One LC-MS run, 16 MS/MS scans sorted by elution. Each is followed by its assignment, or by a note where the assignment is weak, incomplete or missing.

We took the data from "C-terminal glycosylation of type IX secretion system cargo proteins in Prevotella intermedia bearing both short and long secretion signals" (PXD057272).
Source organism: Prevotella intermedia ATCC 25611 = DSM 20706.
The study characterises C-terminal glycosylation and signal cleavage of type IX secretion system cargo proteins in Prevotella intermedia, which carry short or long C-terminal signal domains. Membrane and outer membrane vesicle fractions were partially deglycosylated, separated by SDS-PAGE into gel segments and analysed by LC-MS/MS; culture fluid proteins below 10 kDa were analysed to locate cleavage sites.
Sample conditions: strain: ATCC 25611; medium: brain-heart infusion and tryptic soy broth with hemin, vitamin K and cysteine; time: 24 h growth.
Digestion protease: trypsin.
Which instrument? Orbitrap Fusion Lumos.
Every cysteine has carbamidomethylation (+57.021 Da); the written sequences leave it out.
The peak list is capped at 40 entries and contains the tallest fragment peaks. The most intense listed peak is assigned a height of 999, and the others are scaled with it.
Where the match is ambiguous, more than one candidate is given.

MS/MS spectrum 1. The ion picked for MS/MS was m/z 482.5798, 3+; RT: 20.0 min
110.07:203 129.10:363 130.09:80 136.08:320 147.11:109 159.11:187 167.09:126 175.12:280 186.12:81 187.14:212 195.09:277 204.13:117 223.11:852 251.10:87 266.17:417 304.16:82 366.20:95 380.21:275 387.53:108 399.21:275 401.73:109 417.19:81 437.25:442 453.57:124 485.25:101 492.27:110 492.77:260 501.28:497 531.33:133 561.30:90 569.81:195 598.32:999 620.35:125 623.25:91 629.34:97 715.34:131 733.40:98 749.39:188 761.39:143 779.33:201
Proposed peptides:
#1 SYGHQAGVDTVRR (99%)
Calculated mass: 1444.7171 Da
Precursor mass error: +0.3 ppm
Neutral mass: 1444.718 Da
Order not fixed by the main ion series: G7-D9, T10-R12
Peak annotations:
175.12: y1
531.33: y4
266.17: y4^2
401.73: y7^2
437.25: y8^2
501.28: y9^2
569.81: y10^2
380.21: y10^3
598.32: y11^2
399.21: y11^3
453.57: y12^3
251.10: b2
629.34: y5-NH3
492.27: y9-H2O^2
492.77: y9-NH3^2
561.30: y10-NH3^2
223.11: a2
167.09: internal GH-CO
195.09: internal GH
110.07: imm. H
136.08: imm. Y

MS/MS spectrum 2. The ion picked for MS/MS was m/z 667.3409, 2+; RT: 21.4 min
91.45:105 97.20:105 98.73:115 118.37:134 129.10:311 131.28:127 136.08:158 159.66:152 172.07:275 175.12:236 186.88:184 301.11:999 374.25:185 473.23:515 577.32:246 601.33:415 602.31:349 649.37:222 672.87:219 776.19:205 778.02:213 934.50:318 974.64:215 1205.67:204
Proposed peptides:
#1 GNEVYVAKPDNK (90%)
Calculated mass: 1332.6674 Da
Precursor mass error: -0.1 ppm
Neutral mass: 1332.667 Da
Order not fixed by the main ion series: G1-N2, Y5-A7, P9-K12
Peak annotations:
473.23: y4
601.33: y5
934.50: y8
172.07: b2
301.11: b3
129.10: y1-H2O
136.08: imm. Y

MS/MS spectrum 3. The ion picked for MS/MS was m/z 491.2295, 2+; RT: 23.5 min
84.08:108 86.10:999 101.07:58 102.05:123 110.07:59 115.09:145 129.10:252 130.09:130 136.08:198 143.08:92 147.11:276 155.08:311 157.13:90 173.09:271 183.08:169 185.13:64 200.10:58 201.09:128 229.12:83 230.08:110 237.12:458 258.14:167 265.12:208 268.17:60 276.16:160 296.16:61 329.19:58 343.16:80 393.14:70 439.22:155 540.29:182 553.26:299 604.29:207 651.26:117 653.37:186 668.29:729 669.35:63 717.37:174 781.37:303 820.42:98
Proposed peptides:
#1 EALDNYEK (99%)
Calculated mass: 980.4451 Da
Precursor mass error: -0.7 ppm
Neutral mass: 980.444 Da
Order not fixed by the main ion series: E1-A2
Peak annotations:
147.11: y1
276.16: y2
439.22: y3
553.26: y4
668.29: y5
781.37: y6
201.09: b2
129.10: y1-H2O
130.09: y1-NH3
258.14: y2-H2O
651.26: y5-NH3
183.08: b2-H2O
296.16: b3-H2O
102.05: a1
173.09: a2
157.13: internal AL-CO
185.13: internal AL
229.12: internal LD
230.08: internal DN
343.16: internal LDN
393.14: internal DNY
84.08: imm. K-NH3
86.10: imm. L/I
136.08: imm. Y

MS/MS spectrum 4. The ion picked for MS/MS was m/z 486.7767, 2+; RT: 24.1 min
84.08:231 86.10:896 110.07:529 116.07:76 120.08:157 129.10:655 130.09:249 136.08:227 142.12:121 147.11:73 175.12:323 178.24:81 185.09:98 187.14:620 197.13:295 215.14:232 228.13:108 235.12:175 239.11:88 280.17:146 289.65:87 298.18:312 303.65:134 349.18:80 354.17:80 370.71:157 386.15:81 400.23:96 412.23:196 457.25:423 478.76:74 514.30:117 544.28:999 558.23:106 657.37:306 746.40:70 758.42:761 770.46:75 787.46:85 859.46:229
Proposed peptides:
#1 ITTLSGGPAR (99%)
Calculated mass: 971.5400 Da
Precursor mass error: -1.2 ppm
Neutral mass: 971.539 Da
Order not fixed by the main ion series: G7-A9
Peak annotations:
175.12: y1
400.23: y4
457.25: y5
544.28: y6
657.37: y7
758.42: y8
859.46: y9
215.14: b2
370.71: y8-H2O^2
197.13: b2-H2O
298.18: b3-H2O
187.14: a2
86.10: imm. L/I

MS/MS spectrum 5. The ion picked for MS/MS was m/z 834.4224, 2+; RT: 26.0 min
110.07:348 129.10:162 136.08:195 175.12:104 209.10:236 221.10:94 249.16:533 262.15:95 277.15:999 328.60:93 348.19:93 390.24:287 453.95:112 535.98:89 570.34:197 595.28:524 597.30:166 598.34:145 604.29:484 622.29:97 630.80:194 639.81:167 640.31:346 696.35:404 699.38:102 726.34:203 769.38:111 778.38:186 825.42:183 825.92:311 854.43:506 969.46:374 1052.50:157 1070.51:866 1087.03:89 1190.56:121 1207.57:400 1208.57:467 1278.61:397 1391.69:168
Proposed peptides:
#1 IYLAHTDKESFTSR (99%)
Calculated mass: 1666.8315 Da
Precursor mass error: -0.7 ppm
Neutral mass: 1666.830 Da
Order not fixed by the main ion series: I1-Y2, S10-T12
Peak annotations:
175.12: y1
262.15: y2
597.30: y5
726.34: y6
854.43: y7
969.46: y8
1070.51: y9
1207.57: y10
604.29: y10^2
1278.61: y11
639.81: y11^2
1391.69: y12
696.35: y12^2
277.15: b2
390.24: b3
598.34: b5
699.38: b6
1052.50: y9-H2O
1190.56: y10-NH3
595.28: y10-H2O^2
630.80: y11-H2O^2
249.16: a2
570.34: a5
825.42: p-H2O^2
209.10: internal AH
348.19: internal YLA
110.07: imm. H
136.08: imm. Y
825.92: p-H2O^2 M+1
1208.57: y10 M+1

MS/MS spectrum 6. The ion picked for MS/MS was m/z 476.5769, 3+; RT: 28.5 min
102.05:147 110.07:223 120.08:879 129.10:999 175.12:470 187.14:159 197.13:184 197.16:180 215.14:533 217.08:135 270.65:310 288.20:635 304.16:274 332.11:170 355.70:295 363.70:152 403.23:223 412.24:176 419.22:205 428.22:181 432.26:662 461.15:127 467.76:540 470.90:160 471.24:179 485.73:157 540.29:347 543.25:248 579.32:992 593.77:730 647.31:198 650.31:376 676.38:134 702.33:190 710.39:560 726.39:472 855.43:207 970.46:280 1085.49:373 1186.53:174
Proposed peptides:
#1 KLTDDEFFKER (99%)
Calculated mass: 1426.7092 Da
Precursor mass error: -0.3 ppm
Neutral mass: 1426.709 Da
Order not fixed by the main ion series: none
Peak annotations:
175.12: y1
304.16: y2
432.26: y3
579.32: y4
726.39: y5
363.70: y5^2
855.43: y6
428.22: y6^2
970.46: y7
485.73: y7^2
1085.49: y8
543.25: y8^2
1186.53: y9
593.77: y9^2
650.31: y10^2
702.33: b6
419.22: y6-H2O^2
470.90: p-NH3^3
187.14: internal LT-CO
197.13: internal LT-H2O
215.14: internal LT
217.08: internal TD
332.11: internal TDD
461.15: internal TDDE
102.05: imm. E
120.08: imm. F
471.24: p-NH3^3 M+1

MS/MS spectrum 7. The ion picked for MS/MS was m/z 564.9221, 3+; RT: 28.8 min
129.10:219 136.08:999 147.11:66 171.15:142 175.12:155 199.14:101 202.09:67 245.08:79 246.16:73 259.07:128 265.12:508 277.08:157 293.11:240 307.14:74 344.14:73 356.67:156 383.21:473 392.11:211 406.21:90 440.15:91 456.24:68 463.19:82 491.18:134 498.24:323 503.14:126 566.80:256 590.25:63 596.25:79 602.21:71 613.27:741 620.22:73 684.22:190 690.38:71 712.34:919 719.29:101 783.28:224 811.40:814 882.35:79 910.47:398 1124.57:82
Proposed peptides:
#1 YEM(ox)EDVVVVDDHAR (99%)
Calculated mass: 1691.7461 Da
Precursor mass error: -1.0 ppm
Neutral mass: 1691.744 Da
Order not fixed by the main ion series: Y1-E2
Peak annotations:
175.12: y1
246.16: y2
383.21: y3
498.24: y4
613.27: y5
307.14: y5^2
712.34: y6
356.67: y6^2
811.40: y7
406.21: y7^2
910.47: y8
1124.57: y10
293.11: b2
440.15: b3
684.22: b5
783.28: b6
882.35: b7
620.22: b5-CH4SO
719.29: b6-CH4SO
265.12: a2
171.15: internal VV-CO
199.14: internal VV
245.08: internal ED
259.07: internal EM(ox)-H2O
277.08: internal EM(ox)
344.14: internal EDV
392.11: internal M(ox)ED
491.18: internal M(ox)EDV
136.08: imm. Y

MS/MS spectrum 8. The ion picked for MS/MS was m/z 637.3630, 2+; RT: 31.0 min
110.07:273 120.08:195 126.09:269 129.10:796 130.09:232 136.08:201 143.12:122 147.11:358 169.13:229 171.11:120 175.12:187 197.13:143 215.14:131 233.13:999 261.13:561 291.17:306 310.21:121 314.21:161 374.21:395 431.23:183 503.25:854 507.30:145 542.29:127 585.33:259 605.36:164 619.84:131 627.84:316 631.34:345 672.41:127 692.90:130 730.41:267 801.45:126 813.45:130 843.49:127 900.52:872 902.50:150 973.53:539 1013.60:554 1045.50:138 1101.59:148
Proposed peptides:
#1 M(ox)LLGLVKPDSGK (99%)
Calculated mass: 1272.7112 Da
Precursor mass error: +0.2 ppm
Neutral mass: 1272.711 Da
Order not fixed by the main ion series: M1-L2, P8-D9, S10-G11
Peak annotations:
147.11: y1
291.17: y3
503.25: y5
631.34: y6
730.41: y7
843.49: y8
900.52: y9
1013.60: y10
507.30: y10^2
261.13: b2
374.21: b3
431.23: b4
129.10: y1-H2O
130.09: y1-NH3
197.13: b2-CH4SO
310.21: b3-CH4SO
233.13: a2
605.36: p-CH4SO^2
143.12: internal LG-CO
171.11: internal LG

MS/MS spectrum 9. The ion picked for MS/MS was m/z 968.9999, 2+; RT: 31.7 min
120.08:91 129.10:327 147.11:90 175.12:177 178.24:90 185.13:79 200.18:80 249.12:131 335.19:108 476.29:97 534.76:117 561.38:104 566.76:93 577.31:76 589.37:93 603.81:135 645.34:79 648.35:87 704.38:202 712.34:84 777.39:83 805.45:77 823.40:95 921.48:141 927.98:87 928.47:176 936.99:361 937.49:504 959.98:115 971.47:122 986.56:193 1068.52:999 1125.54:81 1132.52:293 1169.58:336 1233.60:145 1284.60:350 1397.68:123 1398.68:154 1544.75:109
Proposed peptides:
#1 SVAGFKNPHVAM(ox)LSFSTK (60%)
Neutral mass: 1935.985 Da
Peak annotations:
147.11: y1
335.19: y3
704.38: b7
129.10: y1-H2O
959.98: p-H2O^2
120.08: imm. F
Probable co-eluting peptide: KVTFLDTPGHEAFTAM(ox)R, charge 2, m/z 968.98; its peaks: y1 175.12, b4 476.29, b5 589.37, y6 712.34, y10 1132.52

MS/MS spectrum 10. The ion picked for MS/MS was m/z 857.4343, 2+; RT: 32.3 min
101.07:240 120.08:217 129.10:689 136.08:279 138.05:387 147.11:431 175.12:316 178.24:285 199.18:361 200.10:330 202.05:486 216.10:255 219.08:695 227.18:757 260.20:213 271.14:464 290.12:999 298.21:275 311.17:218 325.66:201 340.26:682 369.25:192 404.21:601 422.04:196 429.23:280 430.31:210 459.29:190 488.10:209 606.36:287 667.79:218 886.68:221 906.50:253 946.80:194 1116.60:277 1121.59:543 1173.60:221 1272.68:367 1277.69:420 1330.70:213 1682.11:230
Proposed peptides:
#1 AM(ox)AFGVTNDGKFAQIK (99%)
Calculated mass: 1712.8556 Da
Precursor mass error: -0.9 ppm
Neutral mass: 1712.854 Da
Order not fixed by the main ion series: A1-M2, G5-V6, T7-N8, D9-K11, A13-Q14
Peak annotations:
147.11: y1
260.20: y2
459.29: y4
606.36: y5
906.50: y8
1121.59: y10
1277.69: y12
219.08: b2
290.12: b3
129.10: y1-H2O
101.07: imm. Q
120.08: imm. F

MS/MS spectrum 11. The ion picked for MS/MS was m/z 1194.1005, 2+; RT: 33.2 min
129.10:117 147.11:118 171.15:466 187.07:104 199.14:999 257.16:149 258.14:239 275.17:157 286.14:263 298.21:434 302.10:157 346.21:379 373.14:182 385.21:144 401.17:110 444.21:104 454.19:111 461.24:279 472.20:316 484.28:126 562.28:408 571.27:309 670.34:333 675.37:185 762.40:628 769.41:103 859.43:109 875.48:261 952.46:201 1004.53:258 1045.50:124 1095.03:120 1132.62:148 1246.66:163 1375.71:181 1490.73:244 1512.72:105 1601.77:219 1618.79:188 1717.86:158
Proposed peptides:
#1 VVVADGEVQDENKEISLTDAQK (99%)
Calculated mass: 2386.1864 Da
Precursor mass error: +0.0 ppm
Neutral mass: 2386.186 Da
Order not fixed by the main ion series: A4-D5, G6-E7
Peak annotations:
147.11: y1
275.17: y2
346.21: y3
461.24: y4
562.28: y5
675.37: y6
762.40: y7
875.48: y8
1004.53: y9
1132.62: y10
1246.66: y11
1375.71: y12
1490.73: y13
1618.79: y14
1717.86: y15
859.43: y15^2
952.46: y17^2
1045.50: y19^2
1095.03: y20^2
199.14: b2
298.21: b3
484.28: b5
670.34: b7
769.41: b8
1512.72: b14
129.10: y1-H2O
257.16: y2-H2O
258.14: y2-NH3
444.21: y4-NH3
1601.77: y14-NH3
171.15: a2
187.07: internal AD
286.14: internal VAD
302.10: internal DGE
373.14: internal QDE
385.21: internal VVAD
401.17: internal DGEV
472.20: internal EVQD

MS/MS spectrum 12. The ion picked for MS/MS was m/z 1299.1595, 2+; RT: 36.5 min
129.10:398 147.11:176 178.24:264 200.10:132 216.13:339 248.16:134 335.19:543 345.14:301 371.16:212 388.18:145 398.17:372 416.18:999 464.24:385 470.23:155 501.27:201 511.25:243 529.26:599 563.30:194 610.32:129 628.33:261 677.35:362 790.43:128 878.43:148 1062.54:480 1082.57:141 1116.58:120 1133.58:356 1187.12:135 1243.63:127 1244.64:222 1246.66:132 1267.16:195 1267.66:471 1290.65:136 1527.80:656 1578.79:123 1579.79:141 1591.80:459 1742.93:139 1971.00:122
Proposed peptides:
#1 GSDAAIVFSKPM(ox)TITGGGTLNVESTK (90%)
Calculated mass: 2596.3054 Da
Precursor mass error: -0.4 ppm
Neutral mass: 2596.304 Da
Order not fixed by the main ion series: G1-T15, G16-T19
Peak annotations:
147.11: y1
248.16: y2
335.19: y3
464.24: y4
563.30: y5
677.35: y6
790.43: y7
1062.54: y11
129.10: y1-H2O
1267.16: p-CH4SO^2
1290.65: p-NH3^2
345.14: internal SDAA
1267.66: p-CH4SO^2 M+1

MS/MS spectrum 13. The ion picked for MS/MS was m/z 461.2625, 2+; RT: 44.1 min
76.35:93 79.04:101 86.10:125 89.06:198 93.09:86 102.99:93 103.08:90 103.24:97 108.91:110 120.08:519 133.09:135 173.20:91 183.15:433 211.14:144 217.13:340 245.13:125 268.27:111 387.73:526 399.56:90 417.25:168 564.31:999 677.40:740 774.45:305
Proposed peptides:
#1 FPLFLER (99%)
Calculated mass: 920.5120 Da
Precursor mass error: -1.7 ppm
Neutral mass: 920.510 Da
Order not fixed by the main ion series: L5-R7
Peak annotations:
417.25: y3
564.31: y4
677.40: y5
774.45: y6
387.73: y6^2
245.13: b2
217.13: a2
183.15: internal PL-CO
211.14: internal PL
86.10: imm. L/I
120.08: imm. F

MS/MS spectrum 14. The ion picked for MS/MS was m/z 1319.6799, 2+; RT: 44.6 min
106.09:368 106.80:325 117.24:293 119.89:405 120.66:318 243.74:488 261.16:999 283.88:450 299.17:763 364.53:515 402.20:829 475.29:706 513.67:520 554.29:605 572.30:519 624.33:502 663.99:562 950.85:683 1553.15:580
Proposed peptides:
#1 AVQTTAYGQEIEGTSITSNVITLNK (60%)
Neutral mass: 2637.345 Da
Peak annotations:
261.16: y2
475.29: y4
299.17: b3
572.30: b6
554.29: b6-H2O
402.20: internal QTTA

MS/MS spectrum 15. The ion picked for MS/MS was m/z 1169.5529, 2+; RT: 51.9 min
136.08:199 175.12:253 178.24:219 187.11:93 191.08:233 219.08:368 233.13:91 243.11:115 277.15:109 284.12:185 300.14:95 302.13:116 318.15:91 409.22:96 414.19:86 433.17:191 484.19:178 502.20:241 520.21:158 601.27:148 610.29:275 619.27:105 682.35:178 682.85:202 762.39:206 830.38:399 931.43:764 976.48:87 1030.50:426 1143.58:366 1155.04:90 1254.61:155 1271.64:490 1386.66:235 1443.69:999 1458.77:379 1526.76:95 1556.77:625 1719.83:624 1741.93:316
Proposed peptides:
#1 SMVDSVYLGDQLVTGYSNFSR (99%)
Calculated mass: 2337.0947 Da
Precursor mass error: -1.5 ppm
Neutral mass: 2337.091 Da
Order not fixed by the main ion series: S1-M2, G15-Y16, S17-N18, F19-S20
Peak annotations:
175.12: y1
409.22: y3
610.29: y5
830.38: y7
931.43: y8
1030.50: y9
1143.58: y10
1271.64: y11
1386.66: y12
1443.69: y13
1556.77: y14
1719.83: y15
219.08: b2
318.15: b3
433.17: b4
520.21: b5
619.27: b6
1254.61: y11-NH3
300.14: b3-H2O
502.20: b5-H2O
601.27: b6-H2O
191.08: a2
187.11: internal SV
277.15: internal YL
284.12: internal VDS-H2O
302.13: internal VDS
414.19: internal LGDQ
136.08: imm. Y
Probable co-eluting peptide: QLNQNPSVGLQAIVDICGLSGR, charge 2, m/z 1170.11; its peaks: y7 762.39, y9 976.48, y14 1458.77, y17 1741.93

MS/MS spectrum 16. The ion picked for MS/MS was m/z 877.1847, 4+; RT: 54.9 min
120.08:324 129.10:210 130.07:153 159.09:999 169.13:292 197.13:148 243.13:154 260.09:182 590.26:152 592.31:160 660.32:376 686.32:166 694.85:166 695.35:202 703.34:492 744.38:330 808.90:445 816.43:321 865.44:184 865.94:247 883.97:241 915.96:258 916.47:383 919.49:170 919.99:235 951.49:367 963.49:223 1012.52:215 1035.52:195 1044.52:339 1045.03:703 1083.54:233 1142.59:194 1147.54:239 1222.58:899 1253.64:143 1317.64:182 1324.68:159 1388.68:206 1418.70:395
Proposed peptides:
#1 IPSYNQLFSGDPVWATLEVAGLGMDGRHM(ox)VTK (45%)
#2 IPSYNQLFSGDPVWATLEVAGLGM(ox)DGRHMVTK (45%)
Same sequence; the site is what is uncertain.
Neutral mass: 3504.710 Da
Peak annotations (best match):
1147.54: y10
1317.64: y12
1388.68: y13
694.85: y13^2
744.38: y14^2
808.90: y15^2
865.44: y16^2
915.96: y17^2
951.49: y18^2
1044.52: y19^2
1142.59: y21^2
703.34: b6
816.43: b7
963.49: b8
1222.58: b11
1418.70: b13
129.10: y1-H2O
1083.54: y10-CH4SO
1253.64: y12-CH4SO
1324.68: y13-CH4SO
883.97: y17-CH4SO^2
919.49: y18-CH4SO^2
1012.52: y19-CH4SO^2
1035.52: y19-H2O^2
686.32: b6-NH3
169.13: internal PV-CO
197.13: internal PV
243.13: internal LE
260.09: internal SGD
590.26: internal PSYNQ
120.08: imm. F
159.09: imm. W
695.35: y13^2 M+1
865.94: y16^2 M+1
916.47: y17^2 M+1
919.99: y18-CH4SO^2 M+1
1045.03: y19^2 M+1